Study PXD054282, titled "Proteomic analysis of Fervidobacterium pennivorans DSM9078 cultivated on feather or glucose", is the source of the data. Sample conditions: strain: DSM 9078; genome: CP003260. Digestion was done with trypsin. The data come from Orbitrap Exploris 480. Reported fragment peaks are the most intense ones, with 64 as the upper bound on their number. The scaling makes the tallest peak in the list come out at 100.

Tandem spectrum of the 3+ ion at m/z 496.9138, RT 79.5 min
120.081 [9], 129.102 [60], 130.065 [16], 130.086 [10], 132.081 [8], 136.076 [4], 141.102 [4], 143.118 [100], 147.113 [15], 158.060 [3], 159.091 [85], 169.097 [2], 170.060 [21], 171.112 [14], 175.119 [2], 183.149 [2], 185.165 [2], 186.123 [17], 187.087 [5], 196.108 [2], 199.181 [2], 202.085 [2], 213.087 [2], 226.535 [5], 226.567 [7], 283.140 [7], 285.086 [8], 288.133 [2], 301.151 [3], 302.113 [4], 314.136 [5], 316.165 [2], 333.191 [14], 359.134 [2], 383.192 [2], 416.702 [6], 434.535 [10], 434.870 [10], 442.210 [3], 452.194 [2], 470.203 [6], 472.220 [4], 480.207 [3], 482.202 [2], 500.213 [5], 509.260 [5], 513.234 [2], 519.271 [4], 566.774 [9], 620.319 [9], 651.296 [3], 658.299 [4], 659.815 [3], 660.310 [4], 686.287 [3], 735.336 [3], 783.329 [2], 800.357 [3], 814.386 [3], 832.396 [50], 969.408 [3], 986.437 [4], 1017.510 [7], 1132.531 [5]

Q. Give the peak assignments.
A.
147.113,y1 +K
333.191,y2 +W
519.271,y3 +W
620.319,y4 +T
735.336,y5 +D
832.396,y6 +P
416.702,y6^2+
1017.510,y8 +GK
509.260,y8^2+
1132.531,y9 +D
566.774,y9^2+
659.815,y10^2+ +W
171.112,b2 +GL
472.220,b4 +WD
129.102,y1-H2O
130.086,y1-NH3
316.165,y2-NH3
814.386,y6-H2O
651.296,y10-NH3^2+
143.118,a2
186.123,int GK
213.087,int PD
288.133,int TW
301.151,int DGK
302.113,int WD
314.136,int PDT
359.134,int WDG
500.213,int PDTW
686.287,int PDTWW
159.091,immonium W

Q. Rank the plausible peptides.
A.
- GLWDGKPDTWWK	0.99

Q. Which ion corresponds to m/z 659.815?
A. At m/z 659.815: y10^2+, corresponding to the last 10 residues (WDGKPDTWWK), charge 2+.

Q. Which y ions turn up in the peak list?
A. y1, y2, y3, y4, y5, y6, y8, y9 and y10.